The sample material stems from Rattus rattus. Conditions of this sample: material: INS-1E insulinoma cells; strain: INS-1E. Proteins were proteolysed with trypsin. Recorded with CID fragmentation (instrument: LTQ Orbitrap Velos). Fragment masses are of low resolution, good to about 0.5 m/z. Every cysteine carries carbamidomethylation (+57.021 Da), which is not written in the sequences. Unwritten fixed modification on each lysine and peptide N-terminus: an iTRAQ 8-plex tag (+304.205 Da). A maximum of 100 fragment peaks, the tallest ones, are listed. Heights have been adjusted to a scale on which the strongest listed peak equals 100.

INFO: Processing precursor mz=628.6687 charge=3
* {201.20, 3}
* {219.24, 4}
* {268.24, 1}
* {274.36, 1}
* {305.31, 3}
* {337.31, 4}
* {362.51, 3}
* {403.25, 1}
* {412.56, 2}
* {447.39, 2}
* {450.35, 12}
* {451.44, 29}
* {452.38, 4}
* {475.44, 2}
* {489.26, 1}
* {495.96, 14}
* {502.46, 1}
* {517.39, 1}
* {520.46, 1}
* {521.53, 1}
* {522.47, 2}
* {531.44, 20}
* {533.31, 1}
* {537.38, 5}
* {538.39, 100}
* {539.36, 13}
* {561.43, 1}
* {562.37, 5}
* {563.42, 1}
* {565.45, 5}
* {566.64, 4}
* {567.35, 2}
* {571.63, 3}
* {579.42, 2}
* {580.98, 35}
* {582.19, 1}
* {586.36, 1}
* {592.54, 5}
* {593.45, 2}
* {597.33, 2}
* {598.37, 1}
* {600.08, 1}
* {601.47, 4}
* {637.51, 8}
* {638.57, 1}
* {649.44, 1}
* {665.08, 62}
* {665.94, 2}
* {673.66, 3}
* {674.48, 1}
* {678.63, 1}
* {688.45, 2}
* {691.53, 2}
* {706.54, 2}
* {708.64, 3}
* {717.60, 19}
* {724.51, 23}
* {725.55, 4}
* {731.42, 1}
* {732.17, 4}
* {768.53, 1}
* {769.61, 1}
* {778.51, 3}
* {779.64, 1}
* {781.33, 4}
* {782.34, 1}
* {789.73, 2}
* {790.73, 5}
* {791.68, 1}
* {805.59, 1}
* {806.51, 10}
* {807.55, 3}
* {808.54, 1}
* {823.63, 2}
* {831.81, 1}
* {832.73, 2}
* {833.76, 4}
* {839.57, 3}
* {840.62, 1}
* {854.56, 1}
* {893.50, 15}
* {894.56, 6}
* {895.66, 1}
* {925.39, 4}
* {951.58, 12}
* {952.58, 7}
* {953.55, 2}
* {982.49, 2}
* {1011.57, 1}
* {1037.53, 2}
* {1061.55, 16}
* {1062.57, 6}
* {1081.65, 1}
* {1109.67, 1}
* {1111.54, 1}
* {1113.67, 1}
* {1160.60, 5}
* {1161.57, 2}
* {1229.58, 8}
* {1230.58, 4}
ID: PCSEDPAVSVSK (secure)
Modified residues: only the fixed ones
Formula: C66[13C]14H134N20[15N]2O27S
Theoretical neutral mass: 1882.9920 Da
Error: -4.1 ppm
Explained intensity: 68%
Cleavages seen: 9 of 11
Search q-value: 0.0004
Source protein: Deoxyuridine 5'-triphosphate nucleotidohydrolase (Dut, A6HPW6)
Protein positions: 2-13
Observed mass: 1882.984 Da
Residues the ladder does not order: P1-C2, S3-E4
Annotation: y1 = 451.44, y2 = 538.39, y3 = 637.51, y4 = 724.51, b2 = 562.37, b4 = 778.51, b5 = 893.50, b6++ = 495.96, b7 = 1061.55, b7++ = 531.44, b8 = 1160.60, b8++ = 580.98, b11++ = 717.60, y5-NH3 = 806.51, b7-H2O++ = 522.47, b10-H2O++ = 665.08, y1 M+1 = 452.38, y2 M+1 = 539.36, b2 M+1 = 563.42, y3 M+1 = 638.57, y4 M+1 = 725.55, b4 M+1 = 779.64, y5-NH3 M+1 = 807.55, b7 M+1 = 1062.57, b8 M+1 = 1161.57